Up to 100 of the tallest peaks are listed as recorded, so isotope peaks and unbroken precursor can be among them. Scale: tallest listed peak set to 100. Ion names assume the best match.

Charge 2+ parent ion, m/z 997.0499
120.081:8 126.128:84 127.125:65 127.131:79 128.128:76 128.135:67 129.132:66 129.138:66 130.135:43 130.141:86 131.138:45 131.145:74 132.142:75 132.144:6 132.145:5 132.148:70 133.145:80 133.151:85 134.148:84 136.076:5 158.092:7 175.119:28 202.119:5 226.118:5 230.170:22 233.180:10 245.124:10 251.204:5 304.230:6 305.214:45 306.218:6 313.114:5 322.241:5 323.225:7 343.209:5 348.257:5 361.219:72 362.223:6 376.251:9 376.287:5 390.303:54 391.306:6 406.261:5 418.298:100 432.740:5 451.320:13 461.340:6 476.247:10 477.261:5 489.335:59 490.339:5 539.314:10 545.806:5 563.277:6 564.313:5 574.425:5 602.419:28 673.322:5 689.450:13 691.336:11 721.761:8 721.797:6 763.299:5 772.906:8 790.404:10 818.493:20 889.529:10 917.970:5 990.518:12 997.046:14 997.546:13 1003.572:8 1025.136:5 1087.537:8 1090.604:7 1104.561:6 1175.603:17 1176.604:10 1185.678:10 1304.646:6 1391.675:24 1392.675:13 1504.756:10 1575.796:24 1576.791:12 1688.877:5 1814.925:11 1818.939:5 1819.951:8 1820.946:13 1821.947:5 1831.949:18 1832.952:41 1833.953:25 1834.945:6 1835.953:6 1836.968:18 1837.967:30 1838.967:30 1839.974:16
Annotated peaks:
- y1+, 175.12
- y3+, 361.22
- y4+, 476.25
- y5+, 563.28
- y6+, 691.34
- y7+, 790.40
- y9+, 990.52
- y10+, 1104.56
- y11+, 1175.60
- y12+, 1304.65
- y13+, 1391.68
- y14+, 1504.76
- y15+, 1575.80
- b1+, 418.30
- b2+, 489.34
- b3+, 602.42
- b4+, 689.45
- b5+, 818.49
- b6+, 889.53
- b7+, 1003.57
- b8+, 1090.60
- y1-NH3+, 158.09
- y2-NH3+, 245.12
- y3-H2O+, 343.21
- y6-H2O+, 673.32
- y10-NH3+, 1087.54
- b9-H2O+, 1185.68
- a1+, 390.30
- a2+, 461.34
- a3+, 574.43
- parent++, 997.05
- tag ion, 305.21
- tag reporter, 126.13
- tag reporter, 127.13
- tag reporter, 127.13
- tag reporter, 128.13
- tag reporter, 128.14
- tag reporter, 129.13
- tag reporter, 129.14
- tag reporter, 130.14
- tag reporter, 130.14
- tag reporter, 131.14
- tag reporter, 131.15
- tag reporter, 132.14
- tag reporter, 132.14
- tag reporter, 132.15
- tag reporter, 132.15
- tag reporter, 133.15
- tag reporter, 133.15
- tag reporter, 134.15
- tag ion 13C, 306.22
- y3+ 13C, 362.22
- a1+ 13C, 391.31
- b2+ 13C, 490.34
- parent++ 13C, 997.55
- y11+ 13C, 1176.60
- y13+ 13C, 1392.68
- y15+ 13C, 1576.79
Match: [TMTpro]-LALSEANSLVQSDVSR - almost certain, 99%
Elemental formula: C78[13C]7H146N22[15N]2O30 | Theoretical neutral mass: 1992.0812 Da | Intensity explained: 82% | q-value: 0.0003 | Protein's organism: Rattus norvegicus | Residues the ladder does not order: V14-S15

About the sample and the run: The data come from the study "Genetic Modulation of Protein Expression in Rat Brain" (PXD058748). Taxon: Rattus norvegicus. Experimental condition: material: whole brain. Digestion of the proteins employed trypsin. Spectra were recorded on Orbitrap Fusion using HCD fragmentation.